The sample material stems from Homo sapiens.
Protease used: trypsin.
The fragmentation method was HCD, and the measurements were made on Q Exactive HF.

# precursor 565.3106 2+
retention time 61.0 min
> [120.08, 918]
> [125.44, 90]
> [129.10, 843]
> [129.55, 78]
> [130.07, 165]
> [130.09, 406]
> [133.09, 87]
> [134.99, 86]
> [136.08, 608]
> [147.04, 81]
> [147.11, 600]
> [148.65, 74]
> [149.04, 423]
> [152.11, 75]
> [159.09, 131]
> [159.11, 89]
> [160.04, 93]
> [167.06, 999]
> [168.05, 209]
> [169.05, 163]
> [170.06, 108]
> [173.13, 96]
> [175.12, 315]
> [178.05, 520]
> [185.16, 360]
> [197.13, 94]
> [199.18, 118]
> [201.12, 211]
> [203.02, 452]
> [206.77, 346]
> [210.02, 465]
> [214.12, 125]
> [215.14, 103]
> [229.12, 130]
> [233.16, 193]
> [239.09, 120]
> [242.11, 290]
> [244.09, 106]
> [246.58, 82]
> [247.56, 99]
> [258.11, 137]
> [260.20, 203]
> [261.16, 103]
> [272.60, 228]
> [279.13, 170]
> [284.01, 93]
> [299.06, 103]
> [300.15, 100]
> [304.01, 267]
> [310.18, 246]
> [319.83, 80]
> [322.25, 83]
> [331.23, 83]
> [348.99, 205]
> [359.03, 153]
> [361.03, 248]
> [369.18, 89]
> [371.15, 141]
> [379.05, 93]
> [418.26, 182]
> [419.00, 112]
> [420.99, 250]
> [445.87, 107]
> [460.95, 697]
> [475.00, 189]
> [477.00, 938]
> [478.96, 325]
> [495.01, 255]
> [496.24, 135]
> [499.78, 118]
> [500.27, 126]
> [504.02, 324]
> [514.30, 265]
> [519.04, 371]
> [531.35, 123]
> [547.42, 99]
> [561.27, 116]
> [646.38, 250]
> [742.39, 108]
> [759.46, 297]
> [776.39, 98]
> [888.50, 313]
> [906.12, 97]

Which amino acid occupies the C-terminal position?
It is lysine (K).

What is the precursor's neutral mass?
Take the m/z, subtract 1.00728, multiply what remains by 2, and you get 1128.607 Da.

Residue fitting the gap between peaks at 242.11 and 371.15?
Peak-to-peak difference 129.04; matches glutamate (E), residue mass 129.04.

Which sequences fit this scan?
(+42.01)-AQEIDLSALK
Match probability: 99%

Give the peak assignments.
| m/z | ion |
|---|---|
| 129.10 | y1-H2O |
| 130.09 | y1-NH3 |
| 147.11 | y1 |
| 214.12 | a2 |
| 242.11 | b2 |
| 260.20 | y2 |
| 331.23 | y3 |
| 371.15 | b3 |
| 418.26 | y4 |
| 499.78 | y9-H2O++ |
| 500.27 | y9-NH3++ |
| 531.35 | y5 |
| 646.38 | y6 |
| 759.46 | y7 |
| 888.50 | y8 |